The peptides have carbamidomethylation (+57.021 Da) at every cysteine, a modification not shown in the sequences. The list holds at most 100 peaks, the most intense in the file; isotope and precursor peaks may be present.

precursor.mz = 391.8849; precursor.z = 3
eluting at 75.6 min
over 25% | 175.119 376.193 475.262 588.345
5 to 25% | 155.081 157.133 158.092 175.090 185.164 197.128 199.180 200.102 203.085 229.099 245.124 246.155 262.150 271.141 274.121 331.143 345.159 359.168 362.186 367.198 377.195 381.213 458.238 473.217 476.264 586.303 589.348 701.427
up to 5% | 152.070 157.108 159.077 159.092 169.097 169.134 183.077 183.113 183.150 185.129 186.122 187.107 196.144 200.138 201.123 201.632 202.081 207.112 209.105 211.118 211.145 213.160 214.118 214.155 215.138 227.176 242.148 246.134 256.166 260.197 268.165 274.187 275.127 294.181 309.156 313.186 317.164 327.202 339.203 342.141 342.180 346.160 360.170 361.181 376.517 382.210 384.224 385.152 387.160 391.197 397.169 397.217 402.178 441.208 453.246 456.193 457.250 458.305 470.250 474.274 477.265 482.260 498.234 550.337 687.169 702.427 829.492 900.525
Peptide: AAMAQILVNSR (confidence 99%)
Formula: C49H88N16O15S
Theoretical neutral mass: 1172.6336 Da
Precursor error: -0.6 ppm
Bond coverage: 8 of 10
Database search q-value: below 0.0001
Protein match: Fumarate hydratase class I (SPO1498, Q5LTB6)
Organism: Ruegeria pomeroyi
Annotated peaks: 157.108: y1-H2O, 158.092: y1-NH3, 175.090: int. AM-CO, 175.119: y1, 185.164: int. LV-CO, 186.122: int. VN-CO, 199.180: int. IL-CO, 200.102: int. AQ, 202.081: int. NS, 203.085: int. AM, 213.160: int. LV, 214.118: int. VN, 214.155: int. QI-CO, 227.176: int. IL, 242.148: int. QI, 245.124: y2-NH3, 262.150: y2, 274.121: b3, 275.127: b3 M+1, 313.186: int. AQI, 317.164: a4, 327.202: int. LVN, 331.143: int. MAQ, 345.159: b4, 346.160: b4 M+1, 359.168: y3-NH3, 360.170: y3-NH3 M+1, 376.193: y3, 377.195: y3 M+1, 402.178: int. AMAQ, 456.193: b5-NH3, 457.250: y4-H2O, 458.238: y4-NH3, 473.217: b5, 475.262: y4, 476.264: y4 M+1, 477.265: y4 M+2, 586.303: b6, 588.345: y5, 589.348: y5 M+1, 701.427: y6, 702.427: y6 M+1, 829.492: y7, 900.525: y8

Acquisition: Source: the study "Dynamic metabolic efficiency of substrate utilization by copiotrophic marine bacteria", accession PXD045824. Species in the dataset: Alteromonas macleodii and Ruegeria pomeroyi DSS-3. Recorded for this sample: strain: DSS-3; material: cells; medium: acetate. Digestion of the proteins employed trypsin. The instrument used was Orbitrap Fusion.